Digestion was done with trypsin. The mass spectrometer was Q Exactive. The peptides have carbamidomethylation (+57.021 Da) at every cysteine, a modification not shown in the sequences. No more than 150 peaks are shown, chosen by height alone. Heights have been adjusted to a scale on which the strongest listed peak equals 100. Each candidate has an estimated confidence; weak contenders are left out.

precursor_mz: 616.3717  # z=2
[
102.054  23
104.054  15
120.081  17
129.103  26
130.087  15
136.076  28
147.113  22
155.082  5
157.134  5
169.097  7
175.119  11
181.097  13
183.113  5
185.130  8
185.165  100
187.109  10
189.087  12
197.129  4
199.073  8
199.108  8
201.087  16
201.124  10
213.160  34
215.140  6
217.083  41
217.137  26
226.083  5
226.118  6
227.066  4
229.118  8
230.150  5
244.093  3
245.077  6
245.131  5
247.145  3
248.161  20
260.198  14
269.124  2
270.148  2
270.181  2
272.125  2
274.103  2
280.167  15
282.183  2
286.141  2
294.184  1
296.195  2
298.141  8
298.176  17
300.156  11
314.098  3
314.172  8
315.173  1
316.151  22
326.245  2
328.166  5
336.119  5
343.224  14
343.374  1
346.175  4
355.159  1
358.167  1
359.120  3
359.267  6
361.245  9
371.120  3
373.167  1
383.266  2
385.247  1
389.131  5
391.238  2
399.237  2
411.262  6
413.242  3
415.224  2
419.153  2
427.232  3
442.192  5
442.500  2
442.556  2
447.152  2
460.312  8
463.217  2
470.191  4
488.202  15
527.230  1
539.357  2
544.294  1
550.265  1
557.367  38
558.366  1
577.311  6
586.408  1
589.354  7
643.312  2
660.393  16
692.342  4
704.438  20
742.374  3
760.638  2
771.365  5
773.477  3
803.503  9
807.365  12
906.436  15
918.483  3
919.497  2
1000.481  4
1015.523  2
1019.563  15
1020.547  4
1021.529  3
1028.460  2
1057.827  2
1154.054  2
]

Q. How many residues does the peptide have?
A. Number of residues: 11.

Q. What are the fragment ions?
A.
ion	m/z
a2	185.165
y5	557.367
b2	213.160
y1-18	129.103
immonium E	102.054
internal-VSE	316.151
y1	147.113
y6	704.438
immonium F	120.081
internal-PTV	298.176
y1-17	130.087
internal-PTV-18	280.167
y2	260.198
y7	803.503
y4	460.312
internal-VSE-18	298.141
y3	359.267
internal-PTVL	411.262
internal-FPT-18	328.166
internal-FPT	346.175
y5-18(2+)	270.181
internal-SEVF	463.217
b3-18	282.183
y5-18	539.357
y5 13C	558.366

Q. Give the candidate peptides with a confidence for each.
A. LVSEVFPTVLK (0.99)
Apparently also in the isolation window: VGDTDVNEDELAEVITK, 3+, precursor 616.31. Ions: y2 248.161, b3 272.125, y3 361.245, b5 488.202, y5 589.354, y6 660.393, y7 773.477